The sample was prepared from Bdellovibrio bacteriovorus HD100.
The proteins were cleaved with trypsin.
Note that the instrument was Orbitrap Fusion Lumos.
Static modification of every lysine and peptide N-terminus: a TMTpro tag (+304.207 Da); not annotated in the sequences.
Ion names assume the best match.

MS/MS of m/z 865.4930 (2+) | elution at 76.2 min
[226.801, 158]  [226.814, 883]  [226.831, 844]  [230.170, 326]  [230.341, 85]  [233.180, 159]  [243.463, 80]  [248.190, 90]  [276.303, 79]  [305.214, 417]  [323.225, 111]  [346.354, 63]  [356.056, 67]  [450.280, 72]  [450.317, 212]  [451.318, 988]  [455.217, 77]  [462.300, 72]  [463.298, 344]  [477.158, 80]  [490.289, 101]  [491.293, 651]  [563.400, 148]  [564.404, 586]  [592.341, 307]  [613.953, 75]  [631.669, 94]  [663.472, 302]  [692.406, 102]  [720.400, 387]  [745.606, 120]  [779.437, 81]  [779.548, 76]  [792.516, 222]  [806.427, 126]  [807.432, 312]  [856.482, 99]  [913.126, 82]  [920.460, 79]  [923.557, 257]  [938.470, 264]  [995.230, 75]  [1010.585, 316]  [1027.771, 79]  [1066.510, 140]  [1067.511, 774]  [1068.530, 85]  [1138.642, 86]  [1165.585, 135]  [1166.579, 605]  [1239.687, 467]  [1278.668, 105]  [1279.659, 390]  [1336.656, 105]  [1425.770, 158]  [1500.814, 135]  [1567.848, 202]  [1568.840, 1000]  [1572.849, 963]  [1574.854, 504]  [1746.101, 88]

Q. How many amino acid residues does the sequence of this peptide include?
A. 9 residues long.

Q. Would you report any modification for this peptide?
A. No reportable modification.

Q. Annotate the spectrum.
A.
ion	m/z
tag ion	305.214
y1	451.318
a1	463.298
b1	491.293
y2	564.404
b2	592.341
y3	663.472
a3	692.406
b3	720.400
a4	779.437
y4	792.516
b4	807.432
precursor-H2O 2+	856.482
b5-H2O	920.460
y5	923.557
b5	938.470
y6	1010.585
b6	1067.511
y7	1138.642
b7	1166.579
y8	1239.687
b8	1279.659

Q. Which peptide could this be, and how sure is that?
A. WTQSMEVLK
Posterior probability: 99%
Competing matches: n/a

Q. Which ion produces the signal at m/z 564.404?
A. Ion y2 is the peak at m/z 564.404: the last 2 residues (LK), charge 1+.

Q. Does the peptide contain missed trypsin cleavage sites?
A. Missed sites: 0.

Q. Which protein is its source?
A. Malonyl CoA-acyl carrier protein transacylase (fabD, Q6MLJ6), residues 265 to 273.